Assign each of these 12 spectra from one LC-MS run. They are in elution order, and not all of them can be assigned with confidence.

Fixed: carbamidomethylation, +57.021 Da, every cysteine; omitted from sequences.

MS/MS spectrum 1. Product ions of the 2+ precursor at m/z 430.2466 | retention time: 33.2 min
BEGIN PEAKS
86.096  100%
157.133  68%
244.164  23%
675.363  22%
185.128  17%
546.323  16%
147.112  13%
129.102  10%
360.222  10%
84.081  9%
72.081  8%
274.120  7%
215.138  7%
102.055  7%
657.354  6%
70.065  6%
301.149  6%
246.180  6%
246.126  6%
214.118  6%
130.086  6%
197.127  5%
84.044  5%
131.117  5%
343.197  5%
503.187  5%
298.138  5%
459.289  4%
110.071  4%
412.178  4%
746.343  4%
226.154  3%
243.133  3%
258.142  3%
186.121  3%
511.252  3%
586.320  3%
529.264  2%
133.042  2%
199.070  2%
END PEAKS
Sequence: unknown
Measured neutral mass: 858.479 Da

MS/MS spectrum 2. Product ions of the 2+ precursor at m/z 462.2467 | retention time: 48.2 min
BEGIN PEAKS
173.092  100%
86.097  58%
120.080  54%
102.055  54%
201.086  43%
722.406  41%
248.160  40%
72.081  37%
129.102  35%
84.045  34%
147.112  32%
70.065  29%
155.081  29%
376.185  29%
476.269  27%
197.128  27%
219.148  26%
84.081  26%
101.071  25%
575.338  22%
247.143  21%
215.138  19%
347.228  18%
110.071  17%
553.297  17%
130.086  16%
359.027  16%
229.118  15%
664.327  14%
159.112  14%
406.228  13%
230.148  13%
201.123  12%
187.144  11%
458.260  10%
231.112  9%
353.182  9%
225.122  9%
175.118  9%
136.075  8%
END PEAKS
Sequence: ELQFGTTK
Estimated probability: 90%
Molecular formula: C41H66N10O14
Mass error: +3.1 ppm
Explained intensity: 45%
Source protein: T-complex protein 1 subunit epsilon (MEDL_1401, A0A8S3PRI9)
Organism: Mytilus edulis
Measured neutral mass: 922.479 Da
Fragment annotation: 84.045 [immonium E-H2O], 84.081 [immonium K-NH3], 86.097 [immonium L/I], 101.071 [immonium Q], 102.055 [a1], 120.080 [immonium F], 129.102 [y1-H2O], 130.086 [y1-NH3], 147.112 [y1], 215.138 [a2], 225.122 [b2-H2O], 230.148 [y2-H2O], 248.160 [y2], 353.182 [b3-H2O], 406.228 [y4], 553.297 [y5], 664.327 [y6-NH3]

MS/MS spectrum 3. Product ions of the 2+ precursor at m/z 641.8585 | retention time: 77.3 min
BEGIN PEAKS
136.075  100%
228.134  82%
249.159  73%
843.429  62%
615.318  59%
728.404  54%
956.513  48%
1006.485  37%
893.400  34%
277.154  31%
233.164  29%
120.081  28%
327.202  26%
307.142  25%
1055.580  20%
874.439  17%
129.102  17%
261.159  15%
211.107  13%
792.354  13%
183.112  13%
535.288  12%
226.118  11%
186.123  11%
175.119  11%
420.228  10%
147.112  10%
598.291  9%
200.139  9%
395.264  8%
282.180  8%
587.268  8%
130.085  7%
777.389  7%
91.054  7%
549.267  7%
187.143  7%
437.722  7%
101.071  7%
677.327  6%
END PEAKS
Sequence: unknown
Measured neutral mass: 1281.702 Da

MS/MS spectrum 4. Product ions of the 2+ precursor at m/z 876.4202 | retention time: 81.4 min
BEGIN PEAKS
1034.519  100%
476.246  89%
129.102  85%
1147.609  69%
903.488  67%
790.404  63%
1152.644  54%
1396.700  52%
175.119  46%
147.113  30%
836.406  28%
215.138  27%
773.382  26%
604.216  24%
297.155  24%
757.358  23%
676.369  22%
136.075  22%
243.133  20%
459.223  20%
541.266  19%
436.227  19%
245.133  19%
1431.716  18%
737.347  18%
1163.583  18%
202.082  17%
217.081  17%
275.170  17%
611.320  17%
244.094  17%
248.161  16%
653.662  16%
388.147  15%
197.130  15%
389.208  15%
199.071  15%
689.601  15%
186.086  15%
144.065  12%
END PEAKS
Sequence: none found
Measured neutral mass: 1750.826 Da

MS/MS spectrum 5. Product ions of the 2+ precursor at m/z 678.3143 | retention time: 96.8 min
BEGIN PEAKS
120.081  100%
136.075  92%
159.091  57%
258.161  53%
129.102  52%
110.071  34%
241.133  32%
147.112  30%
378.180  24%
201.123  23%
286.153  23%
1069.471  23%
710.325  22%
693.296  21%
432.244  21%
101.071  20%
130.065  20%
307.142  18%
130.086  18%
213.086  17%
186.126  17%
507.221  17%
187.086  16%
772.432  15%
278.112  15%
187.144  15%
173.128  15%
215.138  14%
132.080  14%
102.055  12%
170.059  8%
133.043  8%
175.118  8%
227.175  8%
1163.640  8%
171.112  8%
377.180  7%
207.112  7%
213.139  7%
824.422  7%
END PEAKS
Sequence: no confident match
Measured neutral mass: 1354.614 Da

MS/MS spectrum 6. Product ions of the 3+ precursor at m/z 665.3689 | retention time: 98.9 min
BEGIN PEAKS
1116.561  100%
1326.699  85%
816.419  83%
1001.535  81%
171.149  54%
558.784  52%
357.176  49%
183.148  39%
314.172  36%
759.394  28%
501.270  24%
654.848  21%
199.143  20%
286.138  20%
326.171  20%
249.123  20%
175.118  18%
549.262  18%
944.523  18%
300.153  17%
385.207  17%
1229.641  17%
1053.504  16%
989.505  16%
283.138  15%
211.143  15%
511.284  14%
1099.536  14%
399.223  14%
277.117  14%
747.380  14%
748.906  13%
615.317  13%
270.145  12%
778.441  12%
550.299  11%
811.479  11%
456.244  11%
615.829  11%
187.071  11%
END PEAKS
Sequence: not identified
Measured neutral mass: 1993.085 Da

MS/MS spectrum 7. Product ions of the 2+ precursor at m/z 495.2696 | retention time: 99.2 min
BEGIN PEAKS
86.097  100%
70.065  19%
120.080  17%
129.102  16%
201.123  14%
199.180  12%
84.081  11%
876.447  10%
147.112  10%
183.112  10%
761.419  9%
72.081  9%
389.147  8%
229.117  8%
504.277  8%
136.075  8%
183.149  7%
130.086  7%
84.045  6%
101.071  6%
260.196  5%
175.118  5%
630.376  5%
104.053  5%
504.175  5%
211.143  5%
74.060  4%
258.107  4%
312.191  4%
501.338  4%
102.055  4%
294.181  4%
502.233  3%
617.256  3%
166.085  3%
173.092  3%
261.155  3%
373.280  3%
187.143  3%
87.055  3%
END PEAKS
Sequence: LDMEQLLK
Estimated probability: 98%
Molecular formula: C43H76N10O14S
Mass error: -1.7 ppm
Explained intensity: 66%
Source protein: SLC30A9 (MEDL_33499, A0A8S3SGS2)
Organism: Mytilus edulis
Measured neutral mass: 988.525 Da
Fragment annotation: 84.045 [immonium E-H2O], 84.081 [immonium K-NH3], 86.097 [immonium L/I], 101.071 [immonium Q], 102.055 [immonium E], 104.053 [immonium M], 129.102 [y1-H2O], 130.086 [y1-NH3], 147.112 [y1], 201.123 [a2], 229.117 [b2], 258.107 [EQ internal], 260.196 [y2], 373.280 [y3], 389.147 [MEQ internal], 501.338 [y4], 502.233 [MEQL internal], 504.175 [DMEQ internal], 617.256 [b5], 630.376 [y5], 761.419 [y6], 876.447 [y7]

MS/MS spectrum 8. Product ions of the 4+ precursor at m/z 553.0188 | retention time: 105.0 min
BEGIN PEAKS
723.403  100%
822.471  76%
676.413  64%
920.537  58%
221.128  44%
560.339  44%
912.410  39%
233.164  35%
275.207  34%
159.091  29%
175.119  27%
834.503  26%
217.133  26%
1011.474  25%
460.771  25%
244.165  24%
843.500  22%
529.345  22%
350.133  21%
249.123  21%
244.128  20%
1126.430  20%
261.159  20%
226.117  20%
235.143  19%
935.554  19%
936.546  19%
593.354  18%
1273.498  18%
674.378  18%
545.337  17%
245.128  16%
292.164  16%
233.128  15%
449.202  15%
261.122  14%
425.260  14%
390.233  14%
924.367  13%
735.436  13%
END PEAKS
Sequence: unassigned
Measured neutral mass: 2208.046 Da

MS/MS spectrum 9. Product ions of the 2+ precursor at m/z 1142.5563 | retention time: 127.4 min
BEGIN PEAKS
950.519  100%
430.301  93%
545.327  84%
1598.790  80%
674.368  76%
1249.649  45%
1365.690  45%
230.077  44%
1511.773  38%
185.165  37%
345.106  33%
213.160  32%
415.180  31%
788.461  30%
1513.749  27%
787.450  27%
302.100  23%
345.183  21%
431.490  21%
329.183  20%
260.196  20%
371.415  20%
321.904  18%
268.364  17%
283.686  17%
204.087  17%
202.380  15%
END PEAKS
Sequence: no confident match
Measured neutral mass: 2283.098 Da

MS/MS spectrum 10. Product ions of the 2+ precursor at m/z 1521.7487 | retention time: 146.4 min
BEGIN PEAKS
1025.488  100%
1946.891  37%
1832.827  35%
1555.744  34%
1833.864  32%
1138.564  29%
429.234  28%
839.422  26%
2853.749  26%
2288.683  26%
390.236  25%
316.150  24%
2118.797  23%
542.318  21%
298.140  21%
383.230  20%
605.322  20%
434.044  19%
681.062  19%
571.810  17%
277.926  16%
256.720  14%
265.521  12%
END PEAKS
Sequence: no peptide assigned
Measured neutral mass: 3041.483 Da

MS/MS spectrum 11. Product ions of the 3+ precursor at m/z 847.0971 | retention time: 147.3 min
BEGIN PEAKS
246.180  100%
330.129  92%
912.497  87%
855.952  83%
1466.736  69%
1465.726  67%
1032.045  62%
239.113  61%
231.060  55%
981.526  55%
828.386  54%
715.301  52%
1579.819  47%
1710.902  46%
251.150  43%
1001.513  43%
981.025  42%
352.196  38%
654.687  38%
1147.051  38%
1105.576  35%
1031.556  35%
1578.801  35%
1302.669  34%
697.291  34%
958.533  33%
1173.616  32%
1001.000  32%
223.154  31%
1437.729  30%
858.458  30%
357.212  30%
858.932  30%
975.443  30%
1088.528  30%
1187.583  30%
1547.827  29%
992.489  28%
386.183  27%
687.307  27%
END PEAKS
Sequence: DDVFTHLYTLIVRPDNTYEVK with an M+1 precursor
Estimated probability: 90%
Molecular formula: C116H176N28O36
Explained intensity: 62%
Measured neutral mass: 2538.269 Da (M+1 peak)
Fragment annotation: 223.154 [HL-CO internal], 231.060 [b2], 239.113 [TH internal], 246.180 [y2], 251.150 [HL internal], 330.129 [b3], 352.196 [THL internal], 357.212 [y3-H2O], 386.183 [FTH internal], 687.307 [a6], 697.291 [b6-H2O], 715.301 [b6], 828.386 [b7], 855.952 [y14++], 912.497 [y15++], 981.025 [y16++], 981.526 [y16++ 13C], 992.489 [b17-NH3++], 1001.000 [b17++], 1031.556 [y17++], 1147.051 [b19++], 1547.827 [y13], 1710.902 [y14]

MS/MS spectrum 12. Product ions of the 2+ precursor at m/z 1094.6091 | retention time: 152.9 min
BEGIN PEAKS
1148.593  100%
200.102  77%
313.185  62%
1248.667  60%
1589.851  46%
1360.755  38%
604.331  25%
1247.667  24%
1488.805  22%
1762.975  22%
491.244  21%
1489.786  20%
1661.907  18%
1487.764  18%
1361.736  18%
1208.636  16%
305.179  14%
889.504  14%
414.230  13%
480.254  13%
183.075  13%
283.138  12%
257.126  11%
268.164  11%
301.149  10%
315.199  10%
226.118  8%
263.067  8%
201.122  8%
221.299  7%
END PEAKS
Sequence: none found
Measured neutral mass: 2187.204 Da

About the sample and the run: Taxon: Mytilus edulis. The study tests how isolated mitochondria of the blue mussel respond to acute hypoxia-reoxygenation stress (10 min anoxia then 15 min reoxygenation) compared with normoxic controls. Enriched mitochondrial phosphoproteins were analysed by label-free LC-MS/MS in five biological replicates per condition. Sample details: material: digestive gland mitochondria; extract: phosphoprotein enrichment; treatment: hypoxia-reoxygenation (10 min anoxia, 15 min reoxygenation). Enzyme used for proteolysis: trypsin. Spectra from Q Exactive.